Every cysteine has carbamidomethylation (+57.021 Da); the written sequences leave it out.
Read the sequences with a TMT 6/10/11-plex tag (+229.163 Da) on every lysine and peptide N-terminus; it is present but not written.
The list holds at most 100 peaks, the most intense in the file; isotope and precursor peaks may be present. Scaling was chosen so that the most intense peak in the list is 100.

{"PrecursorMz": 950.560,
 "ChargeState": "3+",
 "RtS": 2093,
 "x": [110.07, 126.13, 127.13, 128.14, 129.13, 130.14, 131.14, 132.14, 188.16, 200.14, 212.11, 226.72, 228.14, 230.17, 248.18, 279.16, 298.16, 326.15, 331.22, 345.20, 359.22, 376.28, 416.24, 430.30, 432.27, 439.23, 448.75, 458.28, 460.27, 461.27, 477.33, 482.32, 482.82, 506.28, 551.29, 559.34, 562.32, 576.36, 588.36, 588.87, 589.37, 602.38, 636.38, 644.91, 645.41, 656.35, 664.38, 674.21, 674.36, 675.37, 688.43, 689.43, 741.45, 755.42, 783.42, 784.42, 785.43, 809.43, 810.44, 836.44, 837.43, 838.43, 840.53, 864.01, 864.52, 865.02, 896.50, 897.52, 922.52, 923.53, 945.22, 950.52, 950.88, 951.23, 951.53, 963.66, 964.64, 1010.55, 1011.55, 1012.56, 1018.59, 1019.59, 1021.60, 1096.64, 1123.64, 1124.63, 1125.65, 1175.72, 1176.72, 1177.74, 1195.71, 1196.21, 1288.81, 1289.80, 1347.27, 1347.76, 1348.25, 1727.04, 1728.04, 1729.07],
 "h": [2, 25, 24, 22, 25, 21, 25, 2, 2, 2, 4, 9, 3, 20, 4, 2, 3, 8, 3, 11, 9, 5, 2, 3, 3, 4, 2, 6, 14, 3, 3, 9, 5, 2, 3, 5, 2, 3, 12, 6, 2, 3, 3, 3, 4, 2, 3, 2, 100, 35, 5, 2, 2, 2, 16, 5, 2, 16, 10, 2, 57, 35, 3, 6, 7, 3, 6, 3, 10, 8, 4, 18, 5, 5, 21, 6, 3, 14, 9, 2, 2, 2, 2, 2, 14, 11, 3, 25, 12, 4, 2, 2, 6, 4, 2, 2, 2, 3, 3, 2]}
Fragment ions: y1 +K at 376.28, y2 +T at 477.33, y4²⁺ +KE at 482.32, y6 +PD at 1175.72, y6²⁺ at 588.36, y7 +L at 1288.81, y7²⁺ at 644.91, y11 at 1727.04, y11²⁺ at 864.01, y17²⁺ at 1195.71, b1 +E at 359.22, b2 +T at 460.27, b5 +PPE at 783.42, b6 +L at 896.50, b7 +N at 1010.55, b8 +L at 1123.64, y7-NH3²⁺ at 636.38, a1 at 331.22, a2 at 432.27, a5 at 755.42, int PNN at 326.15, int NLPN at 439.23, int PPELN at 551.29, int PPELNL at 664.38, cleaved tag at 230.17, tag reporter at 126.13, tag reporter at 127.13, tag reporter at 128.14, tag reporter at 129.13, tag reporter at 130.14, tag reporter at 131.14, tag reporter M+1 at 132.14, b2 M+1 at 461.27, y4²⁺ M+1 at 482.82, y6²⁺ M+1 at 588.87, y6²⁺ M+2 at 589.37, y7²⁺ M+1 at 645.41, b5 M+1 at 784.42, b5 M+2 at 785.43, y11²⁺ M+1 at 864.52, y11²⁺ M+2 at 865.02, b6 M+1 at 897.52, b7 M+1 at 1011.55, b7 M+2 at 1012.56, b8 M+1 at 1124.63, b8 M+2 at 1125.65, y6 M+1 at 1176.72, y6 M+2 at 1177.74, y17²⁺ M+1 at 1196.21, y7 M+1 at 1289.80, y11 M+1 at 1728.04, y11 M+2 at 1729.07
Putative peptide: ETPPELNLPNNILPDKETK (prob. 0.99)
Mods: only the fixed ones
Chemical formula: C119[13C]12H216N27[15N]3O39
Intensity explained: 50%
Bond coverage: 11 of 18
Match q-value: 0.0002
From protein: Gamma carbonic anhydrase 1, mitochondrial (GAMMACA1, Q9FWR5)

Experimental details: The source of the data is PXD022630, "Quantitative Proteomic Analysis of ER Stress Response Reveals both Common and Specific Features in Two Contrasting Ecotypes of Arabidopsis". Organism: Arabidopsis thaliana. Sample conditions: material: whole seedlings. Digest: trypsin. MS instrument: Q Exactive | fragmentation: HCD.